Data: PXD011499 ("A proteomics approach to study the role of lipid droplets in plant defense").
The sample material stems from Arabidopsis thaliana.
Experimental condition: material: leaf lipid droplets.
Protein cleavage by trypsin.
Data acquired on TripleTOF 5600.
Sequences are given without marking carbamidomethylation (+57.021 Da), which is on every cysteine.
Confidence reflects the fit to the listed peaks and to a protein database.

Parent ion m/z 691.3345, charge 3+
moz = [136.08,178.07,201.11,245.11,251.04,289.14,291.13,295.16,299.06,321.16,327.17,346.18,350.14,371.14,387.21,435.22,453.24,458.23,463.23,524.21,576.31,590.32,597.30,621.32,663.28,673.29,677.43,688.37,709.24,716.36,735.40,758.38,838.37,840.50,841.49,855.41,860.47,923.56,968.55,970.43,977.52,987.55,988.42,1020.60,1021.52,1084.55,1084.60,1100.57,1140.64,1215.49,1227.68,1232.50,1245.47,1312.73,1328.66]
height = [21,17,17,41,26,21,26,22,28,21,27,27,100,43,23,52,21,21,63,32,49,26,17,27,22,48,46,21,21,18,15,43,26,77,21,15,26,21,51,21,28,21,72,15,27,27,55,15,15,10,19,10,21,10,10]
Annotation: y5 = 677.43 | y6 +Y = 840.50 | y7 +M(ox) = 987.55 | y8 +P = 1084.60 | y10 +ED = 1328.66 | b9 = 988.42 | b11 +PM(ox) = 1232.50 | b11-17 = 1215.49
Sequence: LTNQEASEDPM(ox)YYLLLR, highly likely, 90%
PTMs: oxidation on M11
Monoisotopic mass: 2070.9932 Da
Share of listed intensity explained: 19%
Residues the ladder does not order: L1-S7, E8-D9, Y13-R17